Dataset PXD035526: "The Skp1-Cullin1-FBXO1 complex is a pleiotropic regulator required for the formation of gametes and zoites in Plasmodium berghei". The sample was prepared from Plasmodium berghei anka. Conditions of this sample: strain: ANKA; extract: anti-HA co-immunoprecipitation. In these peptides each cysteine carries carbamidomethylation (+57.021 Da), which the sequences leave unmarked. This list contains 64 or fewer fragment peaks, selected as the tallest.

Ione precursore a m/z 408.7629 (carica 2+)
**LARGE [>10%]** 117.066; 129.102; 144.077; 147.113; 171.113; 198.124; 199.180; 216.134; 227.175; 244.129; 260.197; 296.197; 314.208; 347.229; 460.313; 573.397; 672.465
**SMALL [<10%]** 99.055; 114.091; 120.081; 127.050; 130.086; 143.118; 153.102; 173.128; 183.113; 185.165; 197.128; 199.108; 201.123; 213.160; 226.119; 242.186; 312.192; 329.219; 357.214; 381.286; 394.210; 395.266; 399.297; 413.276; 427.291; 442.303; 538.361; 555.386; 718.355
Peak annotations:
- y1, 147.113
- y2, 260.197
- y3, 347.229
- y4, 460.313
- y5, 573.397
- b2, 244.129
- b3, 357.214
- y1-H2O, 129.102
- y1-NH3, 130.086
- y2-H2O, 242.186
- y4-H2O, 442.303
- y5-H2O, 555.386
- b2-H2O, 226.119
- a2, 216.134
- a3, 329.219
- internal-IS-CO, 173.128
- internal-IS-H2O, 183.113
- internal-II-CO, 199.180
- internal-IS, 201.123
- internal-II, 227.175
- internal-IIS-H2O, 296.197
- internal-IIS, 314.208
- internal-IISL, 427.291
Sequences that fit:
- N[Deamidated]KIISLK (prob. 0.99)
Elemental formula: C37H69N9O11; Precursor error: -0.5 ppm; Precursor neutral mass: 815.511 Da; Residues whose order the peaks leave open: N1-K2